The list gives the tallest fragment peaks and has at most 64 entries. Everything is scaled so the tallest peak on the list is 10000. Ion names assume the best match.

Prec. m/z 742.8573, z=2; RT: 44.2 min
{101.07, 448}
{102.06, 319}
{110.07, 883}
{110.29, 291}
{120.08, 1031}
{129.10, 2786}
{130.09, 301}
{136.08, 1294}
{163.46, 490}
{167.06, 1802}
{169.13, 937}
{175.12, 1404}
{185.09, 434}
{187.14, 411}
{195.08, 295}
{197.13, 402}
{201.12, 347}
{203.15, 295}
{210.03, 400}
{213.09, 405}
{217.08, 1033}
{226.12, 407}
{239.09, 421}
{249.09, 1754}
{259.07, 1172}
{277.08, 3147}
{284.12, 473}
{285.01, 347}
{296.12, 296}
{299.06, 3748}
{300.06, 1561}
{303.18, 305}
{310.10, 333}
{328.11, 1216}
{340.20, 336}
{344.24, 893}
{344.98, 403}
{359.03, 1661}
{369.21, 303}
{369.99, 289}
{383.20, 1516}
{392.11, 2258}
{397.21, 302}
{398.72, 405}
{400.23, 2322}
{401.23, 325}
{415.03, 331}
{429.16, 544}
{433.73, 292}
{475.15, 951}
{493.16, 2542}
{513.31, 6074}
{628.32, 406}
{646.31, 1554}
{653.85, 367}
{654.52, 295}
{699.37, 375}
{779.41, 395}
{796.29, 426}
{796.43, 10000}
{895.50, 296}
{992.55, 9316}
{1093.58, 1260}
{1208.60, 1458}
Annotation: y1 +R 175.12, y2 +Q 303.18, y3 +P 400.23, y4 +L 513.31, y6 +AD 699.37, y7 +P 796.43, y7(2+) 398.72, y8 +V 895.50, y9 +P 992.55, y10 +T 1093.58, b2 +M(ox)E 277.08, b3 +D 392.11, b4 +T 493.16, y3-NH3 383.20, y7-NH3 779.41, b2-CH4SO 213.09, b2-H2O 259.07, b3-CH4SO 328.11, b4-CH4SO 429.16, b4-H2O 475.15, a2 249.09, internal-PV-CO 169.13, internal-PV 197.13, internal-DT 217.08, internal-PQ 226.12, internal-PAD 284.12, internal-PADL 397.21, imm(Q) 101.07, imm(E) 102.06
Call: M(ox)EDTPVPADLPQR [very strong, 99%]
PTMs: oxidation on M1
Theoretical neutral mass: 1483.6977 Da
Error: +1.6 ppm
Intensity explained: 66%
Bond coverage: 10 of 12
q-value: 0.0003

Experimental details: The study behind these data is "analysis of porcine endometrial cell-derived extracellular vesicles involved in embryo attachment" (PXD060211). The sample under study is from Sus scrofa domesticus. EVs isolated from serum-free conditioned medium of primary endometrial cells; proteins separated by 12.5% SDS-PAGE, in-gel trypsin digestion; nano-RP C18 LC (100 min gradient) on Q Exactive Plus, DDA; emPAI quantification. Sample conditions: strain: primary endometrial cells; material: extracellular vesicles from cell culture medium; medium: DMEM without fetal bovine serum. Proteolytic enzyme: trypsin.